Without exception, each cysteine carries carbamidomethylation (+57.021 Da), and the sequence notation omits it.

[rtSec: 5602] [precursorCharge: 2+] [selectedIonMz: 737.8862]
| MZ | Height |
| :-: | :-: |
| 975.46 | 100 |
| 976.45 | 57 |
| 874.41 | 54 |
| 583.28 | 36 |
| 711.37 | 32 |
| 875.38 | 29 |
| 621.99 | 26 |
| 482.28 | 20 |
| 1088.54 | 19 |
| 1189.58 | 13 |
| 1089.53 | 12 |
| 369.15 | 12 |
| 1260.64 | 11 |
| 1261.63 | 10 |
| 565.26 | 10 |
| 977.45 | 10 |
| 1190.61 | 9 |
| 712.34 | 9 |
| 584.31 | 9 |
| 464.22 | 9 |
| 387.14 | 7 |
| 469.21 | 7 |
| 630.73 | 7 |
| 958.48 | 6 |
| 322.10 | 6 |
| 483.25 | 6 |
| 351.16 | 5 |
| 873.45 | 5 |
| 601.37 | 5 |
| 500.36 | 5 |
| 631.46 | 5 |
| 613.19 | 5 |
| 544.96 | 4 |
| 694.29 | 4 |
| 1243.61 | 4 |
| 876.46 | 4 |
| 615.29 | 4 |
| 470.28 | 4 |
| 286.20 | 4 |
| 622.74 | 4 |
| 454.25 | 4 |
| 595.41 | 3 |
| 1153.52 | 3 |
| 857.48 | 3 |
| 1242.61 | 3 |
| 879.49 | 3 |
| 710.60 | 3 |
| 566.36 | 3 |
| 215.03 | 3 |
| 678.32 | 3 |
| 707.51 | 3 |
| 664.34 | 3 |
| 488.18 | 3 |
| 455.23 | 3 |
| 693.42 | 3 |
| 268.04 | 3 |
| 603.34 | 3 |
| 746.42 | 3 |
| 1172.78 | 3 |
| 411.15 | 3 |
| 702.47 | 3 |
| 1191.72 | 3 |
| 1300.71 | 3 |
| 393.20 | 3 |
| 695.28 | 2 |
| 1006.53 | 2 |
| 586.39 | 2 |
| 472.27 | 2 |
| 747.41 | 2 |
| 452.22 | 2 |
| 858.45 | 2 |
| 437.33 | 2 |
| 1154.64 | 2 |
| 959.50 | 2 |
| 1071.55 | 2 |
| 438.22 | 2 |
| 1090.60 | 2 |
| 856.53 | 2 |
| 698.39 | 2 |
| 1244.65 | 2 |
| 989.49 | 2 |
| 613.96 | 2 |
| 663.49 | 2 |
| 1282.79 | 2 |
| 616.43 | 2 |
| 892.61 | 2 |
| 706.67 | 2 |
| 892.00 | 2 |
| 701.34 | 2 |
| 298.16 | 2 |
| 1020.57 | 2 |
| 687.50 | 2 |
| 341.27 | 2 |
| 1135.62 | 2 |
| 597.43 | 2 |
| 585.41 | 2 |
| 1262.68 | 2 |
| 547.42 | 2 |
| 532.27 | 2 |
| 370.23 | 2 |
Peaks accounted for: b2+ (215.03); b3+ (286.20); y2+ (322.10); b4-H2O+ (369.15); b4+ (387.14); y3-NH3+ (452.22); y3+ (469.21); a5+ (472.27); b5-H2O+ (482.28); b5-H2O+ M+1 (483.25); y7++ (488.18); b5+ (500.36); y4-H2O+ (565.26); y4-H2O+ M+1 (566.36); y4+ (583.28); y4+ M+1 (584.31); b6+ (601.37); y10-H2O++ (621.99); y5-H2O+ (693.42); y5-NH3+ (694.29); y5-NH3+ M+1 (695.28); y5+ (711.37); y5+ M+1 (712.34); b7-H2O+ (746.42); y6-NH3+ (857.48); y6-NH3+ M+1 (858.45); y6+ (874.41); y6+ M+1 (875.38); y7-NH3+ (958.48); y7-NH3+ M+1 (959.50); y7+ (975.46); y7+ M+1 (976.45); b9-NH3+ (989.49); b9+ (1006.53); y8-NH3+ (1071.55); y8+ (1088.54); y8+ M+1 (1089.53); b10+ (1153.52); b10+ M+1 (1154.64); y9+ (1189.58); y9+ M+1 (1190.61); y10-H2O+ (1242.61); y10-NH3+ (1243.61); y10-NH3+ M+1 (1244.65); y10+ (1260.64); y10+ M+1 (1261.63); b11+ (1300.71)
Top hit: TLATITYQNFFR (very strong)
PTMs: none
Monoisotopic mass: 1473.7616 Da
Backbone bonds with an ion: 10 of 11
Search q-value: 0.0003
Order not shown by the fragments: T1-L2

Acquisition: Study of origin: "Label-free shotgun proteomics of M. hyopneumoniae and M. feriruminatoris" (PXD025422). Species in the dataset: Mesomycoplasma hyopneumoniae 232 and Mycoplasma feriruminatoris. Conditions of this sample: strain: 232; material: cells; medium: Hayflick medium without glucose with 0.5% sodium pyruvate; time: 48 h growth. Cleavage enzyme: trypsin. MS/MS on LTQ Orbitrap Velos, fragmentation by CID. Fragment m/z values are accurate only to about 0.5.